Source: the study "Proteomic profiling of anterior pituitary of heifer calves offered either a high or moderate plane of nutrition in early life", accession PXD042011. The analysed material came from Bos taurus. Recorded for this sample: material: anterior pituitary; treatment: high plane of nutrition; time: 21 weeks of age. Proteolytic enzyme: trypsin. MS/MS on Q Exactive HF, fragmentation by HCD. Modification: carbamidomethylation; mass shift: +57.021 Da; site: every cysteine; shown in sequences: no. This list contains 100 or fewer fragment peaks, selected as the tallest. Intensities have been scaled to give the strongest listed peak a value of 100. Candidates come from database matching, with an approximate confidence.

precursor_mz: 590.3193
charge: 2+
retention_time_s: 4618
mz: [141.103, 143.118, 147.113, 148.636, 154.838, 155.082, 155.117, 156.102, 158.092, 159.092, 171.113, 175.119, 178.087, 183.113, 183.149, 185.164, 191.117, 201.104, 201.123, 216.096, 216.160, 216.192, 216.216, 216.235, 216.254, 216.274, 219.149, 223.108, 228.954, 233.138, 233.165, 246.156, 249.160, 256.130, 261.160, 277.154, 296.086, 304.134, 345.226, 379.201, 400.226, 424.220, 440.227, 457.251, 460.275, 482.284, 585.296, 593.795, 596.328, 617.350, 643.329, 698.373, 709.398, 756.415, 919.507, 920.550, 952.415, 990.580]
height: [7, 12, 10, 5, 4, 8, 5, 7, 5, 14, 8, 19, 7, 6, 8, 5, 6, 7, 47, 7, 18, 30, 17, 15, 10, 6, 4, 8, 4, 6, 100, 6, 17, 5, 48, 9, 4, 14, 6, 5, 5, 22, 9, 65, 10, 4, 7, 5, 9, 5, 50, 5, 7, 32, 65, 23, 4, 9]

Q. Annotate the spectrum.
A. 158.092 y1-NH3 | 159.092 immonium W | 175.119 y1 | 233.165 a2 | 246.156 y2 | 249.160 internal LY-CO | 261.160 b2 | 277.154 internal LY | 424.220 b3 | 440.227 y4-NH3 | 457.251 y4 | 643.329 y5 | 756.415 y6

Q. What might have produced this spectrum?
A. FLYLWPNAR [firm]
Probable co-eluting peptide: LFGPTNFAPIINHVAR [z=3] - 345.226 y3 | 482.284 y4 | 596.328 y5 | 990.580 y9